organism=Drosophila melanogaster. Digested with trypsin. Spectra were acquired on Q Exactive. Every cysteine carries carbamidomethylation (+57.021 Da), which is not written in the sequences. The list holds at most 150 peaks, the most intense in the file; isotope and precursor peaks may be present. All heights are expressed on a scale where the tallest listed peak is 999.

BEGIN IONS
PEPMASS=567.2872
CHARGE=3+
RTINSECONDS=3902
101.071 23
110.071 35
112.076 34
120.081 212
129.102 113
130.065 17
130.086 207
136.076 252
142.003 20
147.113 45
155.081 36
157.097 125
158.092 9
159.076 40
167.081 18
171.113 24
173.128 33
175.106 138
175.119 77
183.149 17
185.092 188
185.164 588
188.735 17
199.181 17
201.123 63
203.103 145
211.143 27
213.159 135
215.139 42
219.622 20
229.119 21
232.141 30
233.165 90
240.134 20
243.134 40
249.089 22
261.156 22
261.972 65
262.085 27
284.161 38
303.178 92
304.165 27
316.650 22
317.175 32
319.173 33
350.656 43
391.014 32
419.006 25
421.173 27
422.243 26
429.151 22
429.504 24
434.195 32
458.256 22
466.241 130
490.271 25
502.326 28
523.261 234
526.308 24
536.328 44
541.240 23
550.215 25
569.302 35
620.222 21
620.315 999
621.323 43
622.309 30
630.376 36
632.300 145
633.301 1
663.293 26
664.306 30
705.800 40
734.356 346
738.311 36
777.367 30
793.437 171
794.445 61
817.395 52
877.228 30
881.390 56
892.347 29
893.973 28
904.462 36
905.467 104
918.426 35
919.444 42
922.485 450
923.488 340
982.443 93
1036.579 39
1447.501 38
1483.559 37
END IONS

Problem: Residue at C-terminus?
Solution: Residue: arginine (R).

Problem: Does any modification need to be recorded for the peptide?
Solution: The answer is yes: oxidation on M9.

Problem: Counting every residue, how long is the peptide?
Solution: Length: 16 residues.

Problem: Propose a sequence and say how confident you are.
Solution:
* TTVGVFITM[Oxidation]NPGYAGR	0.99

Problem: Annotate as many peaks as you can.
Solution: 175.119 (y1 +R); 232.141 (y2 +G); 303.178 (y3 +A); 466.241 (y4 +Y); 523.261 (y5 +G); 620.315 (y6 +P); 734.356 (y7 +N); 881.390 (y8 +M[Oxidation]); 982.443 (y9 +T); 203.103 (b2 +TT); 458.256 (b5 +VGV); 158.092 (y1-NH3); 817.395 (y8-CH4SO); 185.092 (b2-H2O); 284.161 (b3-H2O); 175.106 (a2); 129.102 (int. VG-CO); 155.081 (int. PG); 157.097 (int. VG); 173.128 (int. TV-CO); 201.123 (int. TV); 215.139 (int. IT); 249.089 (int. TM[Oxidation]); 262.085 (int. M[Oxidation]N); 304.165 (int. GVF); 120.081 (imm(F)); 136.076 (imm(Y)); 621.323 (y6 iso1)

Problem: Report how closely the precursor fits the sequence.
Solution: Theoretical m/z 567.2873; mass error -0.1 ppm.

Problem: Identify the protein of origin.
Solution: Male fertility factor kl5 (kl-5, Q5LJN5), residues 2035 to 2050.